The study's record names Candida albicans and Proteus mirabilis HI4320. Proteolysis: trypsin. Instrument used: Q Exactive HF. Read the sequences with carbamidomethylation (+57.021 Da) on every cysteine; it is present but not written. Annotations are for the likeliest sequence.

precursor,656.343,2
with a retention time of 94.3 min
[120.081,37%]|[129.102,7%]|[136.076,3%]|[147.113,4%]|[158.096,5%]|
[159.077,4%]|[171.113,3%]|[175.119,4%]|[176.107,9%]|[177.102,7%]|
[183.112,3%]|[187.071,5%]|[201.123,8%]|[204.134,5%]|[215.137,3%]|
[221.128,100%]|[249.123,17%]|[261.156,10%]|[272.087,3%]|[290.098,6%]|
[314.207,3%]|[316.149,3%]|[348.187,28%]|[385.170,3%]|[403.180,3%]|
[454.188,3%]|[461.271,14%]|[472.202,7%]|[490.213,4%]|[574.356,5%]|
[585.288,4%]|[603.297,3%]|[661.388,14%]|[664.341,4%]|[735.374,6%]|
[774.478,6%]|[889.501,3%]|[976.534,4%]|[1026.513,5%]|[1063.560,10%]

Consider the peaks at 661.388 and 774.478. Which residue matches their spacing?
The difference is 113.090, which corresponds to leucine or isoleucine (L/I), residue mass 113.084.

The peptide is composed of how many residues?
It contains 13 residues.

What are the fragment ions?
147.113 is y1 +K, 204.134 is y2 +G, 261.156 is y3 +G, 348.187 is y4 +S, 461.271 is y5 +I, 574.356 is y6 +L, 661.388 is y7 +S, 774.478 is y8 +I, 889.501 is y9 +D, 976.534 is y10 +S, 1063.560 is y11 +S, 249.123 is b2 +TF, 129.102 is y1-H2O, 221.128 is a2, 183.112 is IS-H2O internal, 201.123 is IS internal, 272.087 is SSD-H2O internal, 290.098 is SSD internal, 314.207 is ISL internal, 316.149 is SDI internal, 403.180 is SSDI internal, 120.081 is immonium F

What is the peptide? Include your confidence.
TFSSDISLISGGK (prob. 99%)

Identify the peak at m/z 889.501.
You are looking at y9 at m/z 889.501, which corresponds to the last 9 residues (DISLISGGK), charge 1+.